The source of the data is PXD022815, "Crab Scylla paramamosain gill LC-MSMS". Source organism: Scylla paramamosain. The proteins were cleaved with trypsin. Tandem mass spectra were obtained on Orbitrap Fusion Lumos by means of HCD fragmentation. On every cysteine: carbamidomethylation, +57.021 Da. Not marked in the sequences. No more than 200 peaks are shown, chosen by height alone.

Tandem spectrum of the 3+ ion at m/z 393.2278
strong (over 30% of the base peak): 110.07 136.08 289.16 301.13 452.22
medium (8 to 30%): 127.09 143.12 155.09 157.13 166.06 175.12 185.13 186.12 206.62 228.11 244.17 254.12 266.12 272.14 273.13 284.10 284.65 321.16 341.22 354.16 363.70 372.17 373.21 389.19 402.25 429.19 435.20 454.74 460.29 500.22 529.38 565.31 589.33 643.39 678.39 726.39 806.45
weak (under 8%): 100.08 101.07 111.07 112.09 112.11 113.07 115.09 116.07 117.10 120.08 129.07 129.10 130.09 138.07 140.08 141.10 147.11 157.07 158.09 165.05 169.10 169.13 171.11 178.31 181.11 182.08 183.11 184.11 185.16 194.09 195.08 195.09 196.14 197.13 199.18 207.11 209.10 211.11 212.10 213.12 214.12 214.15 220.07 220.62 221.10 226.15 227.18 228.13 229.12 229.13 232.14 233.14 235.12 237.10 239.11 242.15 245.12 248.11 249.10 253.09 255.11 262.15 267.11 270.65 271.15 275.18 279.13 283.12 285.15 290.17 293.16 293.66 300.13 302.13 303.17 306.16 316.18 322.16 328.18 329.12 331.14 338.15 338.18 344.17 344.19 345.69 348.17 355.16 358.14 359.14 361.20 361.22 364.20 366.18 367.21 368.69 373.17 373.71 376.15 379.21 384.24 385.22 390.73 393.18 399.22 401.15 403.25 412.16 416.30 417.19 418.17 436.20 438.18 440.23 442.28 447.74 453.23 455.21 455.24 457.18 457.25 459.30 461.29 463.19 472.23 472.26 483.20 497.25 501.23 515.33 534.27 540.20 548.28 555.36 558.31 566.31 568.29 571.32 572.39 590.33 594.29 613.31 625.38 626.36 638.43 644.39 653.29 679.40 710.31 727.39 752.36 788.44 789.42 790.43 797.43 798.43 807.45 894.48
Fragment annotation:
y1	175.12
y2	262.15
y3	361.22
y4	460.29
y5	589.33
y6	726.39
y6++	363.70
y7	797.43
y7++	399.22
y8	894.48
y8++	447.74
b2	185.13
y1-NH3	158.09
y2-NH3	245.12
y3-NH3	344.19
y4-H2O	442.28
y5-H2O	571.32
a2	157.13
internal-PAH	306.16
internal-AHE	338.15
internal-HEV-H2O	348.17
internal-HEV	366.18
internal-PAHE	435.20
internal-PAHEV	534.27
imm(H)	110.07
imm(R-NH3)	112.09
imm(H) 13C	111.07
y6++ 13C	364.20
internal-PAHE 13C	436.20
y4 13C	461.29
y5 13C	590.33
y6 13C	727.39
y7 13C	798.43
Shortlist:
1. ALVPAHEVVSR [0.95]
Monoisotopic mass: 1176.6615 Da
Error: +0.1 ppm
Intensity explained: 23%
Bond coverage: 9 of 10
Taxon: Scylla paramamosain